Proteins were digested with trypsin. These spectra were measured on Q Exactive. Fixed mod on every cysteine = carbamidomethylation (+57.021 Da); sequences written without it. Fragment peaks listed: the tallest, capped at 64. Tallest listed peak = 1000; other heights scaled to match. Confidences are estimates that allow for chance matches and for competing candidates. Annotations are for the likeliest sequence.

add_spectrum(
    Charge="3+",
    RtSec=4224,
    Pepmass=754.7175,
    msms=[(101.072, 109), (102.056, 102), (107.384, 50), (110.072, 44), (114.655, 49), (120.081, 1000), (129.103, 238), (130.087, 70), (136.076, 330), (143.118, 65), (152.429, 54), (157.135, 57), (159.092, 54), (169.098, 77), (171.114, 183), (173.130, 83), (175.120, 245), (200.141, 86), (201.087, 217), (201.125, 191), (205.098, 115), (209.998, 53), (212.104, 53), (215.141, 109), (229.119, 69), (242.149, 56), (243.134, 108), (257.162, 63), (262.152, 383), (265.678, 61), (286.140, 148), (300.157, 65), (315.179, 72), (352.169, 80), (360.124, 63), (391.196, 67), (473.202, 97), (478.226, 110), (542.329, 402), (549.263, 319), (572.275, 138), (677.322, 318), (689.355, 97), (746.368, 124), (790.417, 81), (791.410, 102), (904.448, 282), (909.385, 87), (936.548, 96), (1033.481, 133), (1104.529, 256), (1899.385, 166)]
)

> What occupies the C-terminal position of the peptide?
R, that is, arginine.

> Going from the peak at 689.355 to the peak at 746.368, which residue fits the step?
Between the peaks lies a gap of 57.013, matching glycine (G), for which the residue mass is 57.021.

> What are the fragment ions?
262.152 = y2, 549.263 = y5, 677.322 = y6, 904.448 = y8, 1104.529 = y10, 175.120 = y1, 286.140 = internal-GID, 572.275 = b5-H2O, 1033.481 = y9, 746.368 = b7, 478.226 = y4, 215.141 = a2, 101.072 = imm. Q, 243.134 = b2, 102.056 = imm. E, 473.202 = b4-H2O, 689.355 = b6, 790.417 = y7, 391.196 = y3, 300.157 = internal-DIA

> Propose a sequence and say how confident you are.
- LEM(+15.99)TVVGIDIAAENLQASESR: 0.99